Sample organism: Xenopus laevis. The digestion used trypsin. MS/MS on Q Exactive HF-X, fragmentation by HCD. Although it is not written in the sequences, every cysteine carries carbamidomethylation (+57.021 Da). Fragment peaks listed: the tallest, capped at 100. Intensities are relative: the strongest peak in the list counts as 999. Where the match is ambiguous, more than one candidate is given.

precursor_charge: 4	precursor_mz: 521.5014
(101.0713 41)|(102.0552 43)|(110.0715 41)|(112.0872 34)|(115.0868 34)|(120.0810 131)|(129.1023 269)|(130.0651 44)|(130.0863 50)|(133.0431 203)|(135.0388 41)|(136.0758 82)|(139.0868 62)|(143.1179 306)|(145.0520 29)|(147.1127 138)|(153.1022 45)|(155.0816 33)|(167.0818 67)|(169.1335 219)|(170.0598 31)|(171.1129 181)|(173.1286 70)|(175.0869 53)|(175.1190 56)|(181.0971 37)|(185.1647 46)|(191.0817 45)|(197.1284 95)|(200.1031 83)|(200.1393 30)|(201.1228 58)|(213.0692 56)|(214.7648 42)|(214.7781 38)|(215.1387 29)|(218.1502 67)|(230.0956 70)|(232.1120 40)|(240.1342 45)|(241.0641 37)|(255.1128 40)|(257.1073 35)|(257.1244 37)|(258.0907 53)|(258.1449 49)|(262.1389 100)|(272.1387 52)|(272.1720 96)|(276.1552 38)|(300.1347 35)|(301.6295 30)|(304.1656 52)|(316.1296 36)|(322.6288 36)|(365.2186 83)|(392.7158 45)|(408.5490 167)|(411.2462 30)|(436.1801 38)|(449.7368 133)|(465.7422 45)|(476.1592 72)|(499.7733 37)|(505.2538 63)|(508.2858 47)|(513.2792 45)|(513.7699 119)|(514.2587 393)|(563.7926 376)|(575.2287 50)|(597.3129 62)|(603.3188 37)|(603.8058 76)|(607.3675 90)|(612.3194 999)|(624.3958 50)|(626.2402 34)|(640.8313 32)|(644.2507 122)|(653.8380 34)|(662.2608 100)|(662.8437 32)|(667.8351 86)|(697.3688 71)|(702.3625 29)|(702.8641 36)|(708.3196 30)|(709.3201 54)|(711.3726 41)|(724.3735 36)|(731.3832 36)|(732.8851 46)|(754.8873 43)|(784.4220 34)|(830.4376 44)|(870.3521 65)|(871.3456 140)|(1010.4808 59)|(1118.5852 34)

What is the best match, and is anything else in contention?
1. CPW[Dioxidation]VSPTPVENCPVRPR	0.90

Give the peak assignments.
imm E: 102.0552
imm R-17: 112.0872
a1: 133.0431
int(PV-28): 169.1335
y1: 175.1190
int(PV): 197.1284
a2: 230.0956
b2: 258.0907
y2: 272.1720
int(PW[Dioxidation]): 316.1296
y6^2+: 392.7158
y10^3+: 408.5490
y3-17: 411.2462
y7^2+: 449.7368
b3: 476.1592
y8-18^2+: 505.2538
y8^2+: 514.2587
y9^2+: 563.7926
b4: 575.2287
y10-18^2+: 603.3188
y10-17^2+: 603.8058
y5-17: 607.3675
y10^2+: 612.3194
y5: 624.3958
b5-18: 644.2507
y11-18^2+: 653.8380
b5: 662.2608
y11^2+: 662.8437
y12-18^2+: 702.3625
y12-18^2+ iso1: 702.8641
y12^2+: 711.3726
y13^2+: 754.8873
y6: 784.4220
y8-17: 1010.4808

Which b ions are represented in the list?
b2, b3, b4 and b5.

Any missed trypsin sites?
There are none.

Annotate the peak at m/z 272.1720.
The signal at m/z 272.1720 is annotated y2: the last 2 residues (PR), charge 1+.

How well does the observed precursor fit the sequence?
The error is -0.5 ppm relative to the theoretical m/z of 521.5017.